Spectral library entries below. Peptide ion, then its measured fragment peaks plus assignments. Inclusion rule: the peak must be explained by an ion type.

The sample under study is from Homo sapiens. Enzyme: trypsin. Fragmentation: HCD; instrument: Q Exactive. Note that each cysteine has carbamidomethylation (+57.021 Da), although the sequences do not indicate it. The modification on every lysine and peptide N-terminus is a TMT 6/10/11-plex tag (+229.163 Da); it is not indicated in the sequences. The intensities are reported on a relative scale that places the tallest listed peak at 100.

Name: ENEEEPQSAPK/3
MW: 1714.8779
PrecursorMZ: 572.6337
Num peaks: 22
198.124 4 internal PQ-CO
226.119 19 internal PQ
230.170 39 intact tag
237.168 16 y2^2+
295.140 19 internal PQS-H2O
313.151 5 internal PQS
331.218 4 a1
359.213 10 b1
376.275 28 y1
420.246 3 y6-NH3^2+
473.257 10 b2
473.328 100 y2
544.366 9 y3
574.304 8 a3
602.298 26 b3
631.398 22 y4
703.345 11 a4
731.341 40 b4
742.429 5 y5-NH3
832.389 23 a5
842.365 4 b5-H2O
860.383 64 b5
Estimated probability: 0.99

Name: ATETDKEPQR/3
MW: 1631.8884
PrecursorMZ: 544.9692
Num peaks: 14
158.092 9 y1-NH3
175.119 100 y1
230.170 86 intact tag
301.207 12 b1
383.203 22 y3-NH3
400.230 51 y3
443.770 57 y5^2+
531.297 29 b3
552.818 15 b6^2+
617.340 38 b7^2+
617.840 41 b7^2+ isotope
666.851 11 y9^2+
729.894 10 b9^2+
747.372 43 b5
Estimated probability: 0.99

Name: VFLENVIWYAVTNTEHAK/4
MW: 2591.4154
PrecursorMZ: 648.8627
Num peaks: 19
120.081 8 imm F
136.076 21 imm Y
209.103 6 internal HA
230.170 36 intact tag
249.098 5 internal EH-H2O
267.109 4 internal EH
292.690 35 y3^2+
301.244 11 a1
329.239 15 b1
348.206 5 y4-H2O^2+
376.276 47 y1
447.313 100 y2
476.308 13 b2
584.372 27 y3
589.392 11 b3
713.414 8 y4
718.434 13 b4
814.463 5 y5
832.478 13 b5
Estimated probability: 0.99

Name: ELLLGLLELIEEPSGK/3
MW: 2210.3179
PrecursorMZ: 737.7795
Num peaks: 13
230.170 58 intact tag
243.134 11 internal LE
309.194 11 y4^2+
376.275 65 y1
433.296 29 y2
520.330 23 y3
585.385 10 b3
617.381 91 y4
698.467 15 b4
728.417 9 y5-H2O
755.486 61 b5
868.570 100 b6
1110.693 26 b8
Estimated probability: 0.99